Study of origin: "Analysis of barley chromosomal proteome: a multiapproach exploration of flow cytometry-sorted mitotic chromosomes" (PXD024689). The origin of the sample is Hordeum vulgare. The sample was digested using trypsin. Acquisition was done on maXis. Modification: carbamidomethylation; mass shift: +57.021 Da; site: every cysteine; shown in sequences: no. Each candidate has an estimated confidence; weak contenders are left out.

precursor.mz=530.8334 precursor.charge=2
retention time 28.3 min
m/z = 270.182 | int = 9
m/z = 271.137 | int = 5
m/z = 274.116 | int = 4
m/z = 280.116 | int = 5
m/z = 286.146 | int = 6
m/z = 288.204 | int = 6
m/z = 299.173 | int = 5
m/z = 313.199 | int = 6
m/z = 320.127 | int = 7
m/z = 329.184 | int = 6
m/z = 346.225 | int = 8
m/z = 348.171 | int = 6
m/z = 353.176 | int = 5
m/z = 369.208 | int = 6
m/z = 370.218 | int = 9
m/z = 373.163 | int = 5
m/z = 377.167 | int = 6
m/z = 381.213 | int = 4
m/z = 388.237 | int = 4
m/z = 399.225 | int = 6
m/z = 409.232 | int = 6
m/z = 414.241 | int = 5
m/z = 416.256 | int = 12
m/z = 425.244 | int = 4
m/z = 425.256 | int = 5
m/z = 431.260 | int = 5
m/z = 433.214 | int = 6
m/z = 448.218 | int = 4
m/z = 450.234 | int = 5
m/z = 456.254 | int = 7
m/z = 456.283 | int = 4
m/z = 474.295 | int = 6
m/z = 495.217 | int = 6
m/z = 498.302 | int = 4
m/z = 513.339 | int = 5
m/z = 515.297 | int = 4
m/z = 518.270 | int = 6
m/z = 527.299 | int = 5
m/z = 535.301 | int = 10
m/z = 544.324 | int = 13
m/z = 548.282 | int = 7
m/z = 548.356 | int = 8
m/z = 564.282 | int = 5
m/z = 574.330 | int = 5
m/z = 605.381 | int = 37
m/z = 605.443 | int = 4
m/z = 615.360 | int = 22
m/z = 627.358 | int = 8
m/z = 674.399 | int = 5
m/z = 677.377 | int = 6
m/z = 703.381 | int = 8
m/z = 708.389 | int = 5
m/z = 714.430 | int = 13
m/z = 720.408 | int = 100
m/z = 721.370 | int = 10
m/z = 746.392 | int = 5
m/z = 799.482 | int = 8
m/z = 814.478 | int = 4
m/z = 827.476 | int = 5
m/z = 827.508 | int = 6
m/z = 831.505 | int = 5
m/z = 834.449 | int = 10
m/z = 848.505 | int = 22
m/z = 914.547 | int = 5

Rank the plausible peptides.
LVKDGFIIR (prob. 0.99)

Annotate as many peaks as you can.
288.204 -> y(2), 548.356 -> y(4), 605.381 -> y(5), 720.408 -> y(6), 848.505 -> y(7), 474.295 -> y(8)++, 456.283 -> b(4), 703.381 -> y(6)-NH3, 320.127 -> internal DGF, 433.214 -> internal DGFI

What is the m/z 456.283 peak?
m/z 456.283 corresponds to b(4), i.e. the first 4 residues (LVKD), charge 1+.

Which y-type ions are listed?
y2, y4, y5, y6, y7 and y8.

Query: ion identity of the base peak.
m/z 720.408: y(6), the last 6 residues (DGFIIR), charge 1+.

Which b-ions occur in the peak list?
b4.